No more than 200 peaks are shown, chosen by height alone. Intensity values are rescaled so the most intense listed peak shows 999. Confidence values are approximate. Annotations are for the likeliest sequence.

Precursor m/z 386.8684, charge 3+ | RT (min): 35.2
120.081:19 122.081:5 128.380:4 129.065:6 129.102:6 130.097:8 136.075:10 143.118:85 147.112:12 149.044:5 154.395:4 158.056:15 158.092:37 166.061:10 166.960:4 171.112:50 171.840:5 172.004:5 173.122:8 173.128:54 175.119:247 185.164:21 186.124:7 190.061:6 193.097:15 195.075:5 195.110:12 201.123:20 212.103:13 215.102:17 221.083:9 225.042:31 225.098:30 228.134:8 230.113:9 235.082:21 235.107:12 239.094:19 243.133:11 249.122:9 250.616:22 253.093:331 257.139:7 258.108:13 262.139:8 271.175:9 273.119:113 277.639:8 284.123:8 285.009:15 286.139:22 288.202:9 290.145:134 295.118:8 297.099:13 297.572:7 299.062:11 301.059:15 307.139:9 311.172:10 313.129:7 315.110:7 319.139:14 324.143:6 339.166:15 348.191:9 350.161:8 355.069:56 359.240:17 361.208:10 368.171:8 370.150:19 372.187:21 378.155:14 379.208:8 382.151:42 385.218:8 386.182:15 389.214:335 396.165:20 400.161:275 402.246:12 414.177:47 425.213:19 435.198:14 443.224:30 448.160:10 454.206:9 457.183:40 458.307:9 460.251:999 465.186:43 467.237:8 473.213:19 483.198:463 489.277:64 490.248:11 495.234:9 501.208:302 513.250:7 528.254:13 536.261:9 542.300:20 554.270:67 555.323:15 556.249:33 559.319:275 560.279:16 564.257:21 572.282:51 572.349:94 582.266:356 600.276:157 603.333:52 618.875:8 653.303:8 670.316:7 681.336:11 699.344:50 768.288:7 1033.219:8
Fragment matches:
  175.12 y1
  290.15 y2
  389.21 y3
  195.11 y3^2
  460.25 y4
  559.32 y5
  253.09 b2
  400.16 b3
  501.21 b4
  600.28 b5
  699.34 b6
  158.09 y1-17
  273.12 y2-17
  372.19 y3-17
  443.22 y4-17
  235.08 b2-18
  382.15 b3-18
  483.20 b4-18
  582.27 b5-18
  681.34 b6-18
  225.10 a2
  473.21 a4
  572.28 a5
  143.12 int(VA-28)
  171.11 int(VA)
  173.13 int(TV-28)
  201.12 int(TV)
  215.10 int(VD)
  249.12 int(FT)
  286.14 int(AVD)
  348.19 int(FTV)
  368.17 int(HFT-18)
  386.18 int(HFT)
  120.08 imm F
Candidates, best first: {"DHFTVVAVDR": "99%"}
Modifications: none | Mass error: +0.4 ppm | Intensity explained: 78% | Cleavages seen: 8 of 9 | Organism: Staphylococcus aureus | Precursor neutral mass: 1157.583 Da | Order not shown by the fragments: D1-H2

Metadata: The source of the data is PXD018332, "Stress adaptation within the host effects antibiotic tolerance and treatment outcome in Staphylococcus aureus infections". Sample species: Staphylococcus aureus. Experimental condition: extract: insoluble protein fraction, trypsin digest. The protease used was trypsin. The instrument in this experiment was Q Exactive.